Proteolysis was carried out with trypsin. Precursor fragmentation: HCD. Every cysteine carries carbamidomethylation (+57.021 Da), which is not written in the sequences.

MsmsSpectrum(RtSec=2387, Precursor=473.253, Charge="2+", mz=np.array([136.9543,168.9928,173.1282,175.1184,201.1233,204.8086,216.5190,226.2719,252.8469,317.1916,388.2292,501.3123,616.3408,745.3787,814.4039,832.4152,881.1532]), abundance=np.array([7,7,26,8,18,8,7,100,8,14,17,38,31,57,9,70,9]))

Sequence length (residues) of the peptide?
9 residues long.

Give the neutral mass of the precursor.
944.491 Da. Working: subtract the proton mass 1.00728 from the m/z, then multiply by 2.

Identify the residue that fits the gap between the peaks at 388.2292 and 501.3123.
A gap of 113.0831 fits leucine or isoleucine (L/I), residue mass 113.0841.

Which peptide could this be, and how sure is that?
LSEDLAAAR
Probability correct: 99%

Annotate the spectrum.
* 173.1282 = a2
* 175.1184 = y1
* 201.1233 = b2
* 317.1916 = y3
* 388.2292 = y4
* 501.3123 = y5
* 616.3408 = y6
* 745.3787 = y7
* 814.4039 = y8-H2O
* 832.4152 = y8

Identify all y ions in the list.
y1, y3, y4, y5, y6, y7 and y8.

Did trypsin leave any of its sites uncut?
No, none.

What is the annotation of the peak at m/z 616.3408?
m/z 616.3408 represents y6, namely the last 6 residues (DLAAAR), charge 1+.